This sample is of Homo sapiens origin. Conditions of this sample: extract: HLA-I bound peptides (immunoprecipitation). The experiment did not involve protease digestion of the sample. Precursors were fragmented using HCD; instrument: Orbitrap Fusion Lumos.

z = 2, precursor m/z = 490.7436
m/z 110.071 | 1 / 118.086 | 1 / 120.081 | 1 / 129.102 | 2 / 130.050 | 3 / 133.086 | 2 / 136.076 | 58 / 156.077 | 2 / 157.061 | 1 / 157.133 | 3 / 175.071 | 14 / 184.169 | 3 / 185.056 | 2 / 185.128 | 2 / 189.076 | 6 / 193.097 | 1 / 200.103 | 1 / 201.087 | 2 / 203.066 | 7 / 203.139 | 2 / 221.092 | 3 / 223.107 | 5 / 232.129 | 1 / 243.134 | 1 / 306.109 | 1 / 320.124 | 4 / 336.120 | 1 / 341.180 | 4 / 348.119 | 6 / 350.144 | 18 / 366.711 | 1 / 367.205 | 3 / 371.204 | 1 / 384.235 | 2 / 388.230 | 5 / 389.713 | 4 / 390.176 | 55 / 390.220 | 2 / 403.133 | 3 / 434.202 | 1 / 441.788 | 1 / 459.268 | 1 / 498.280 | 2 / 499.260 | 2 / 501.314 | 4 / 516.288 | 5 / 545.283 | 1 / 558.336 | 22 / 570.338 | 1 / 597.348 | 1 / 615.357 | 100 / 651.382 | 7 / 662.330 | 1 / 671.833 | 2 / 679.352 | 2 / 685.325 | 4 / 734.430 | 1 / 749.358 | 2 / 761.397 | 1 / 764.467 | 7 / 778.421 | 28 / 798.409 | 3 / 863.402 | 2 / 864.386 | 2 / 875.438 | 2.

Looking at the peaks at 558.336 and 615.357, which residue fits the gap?
The gap is 57.021, which matches glycine (G), residue mass 57.021.

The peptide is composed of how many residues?
The peptide is 9 residues long.

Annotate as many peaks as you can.
- 118.086: y1
- 232.129: y2
- 388.230: y3
- 501.314: y4
- 558.336: y5
- 615.357: y6
- 778.421: y7
- 389.713: y7^2+
- 203.066: b2
- 749.358: b7
- 863.402: b8
- 371.204: y3-NH3
- 761.397: y7-NH3
- 185.056: b2-H2O
- 348.119: b3-H2O
- 175.071: a2
- 193.097: internal-YG-CO
- 221.092: internal-YG
- 384.235: internal-LRN
- 136.076: Y immonium

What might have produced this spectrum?
* DSYGGLRNV | secure, 99%

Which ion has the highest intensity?
At m/z 615.357 the ion is y6, which denotes the last 6 residues (GGLRNV), charge 1+.

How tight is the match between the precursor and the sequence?
The mass error is +0.3 ppm, as the calculated m/z is 490.7434.

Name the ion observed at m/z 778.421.
m/z 778.421 is assigned as y7, that is, the last 7 residues (YGGLRNV), charge 1+.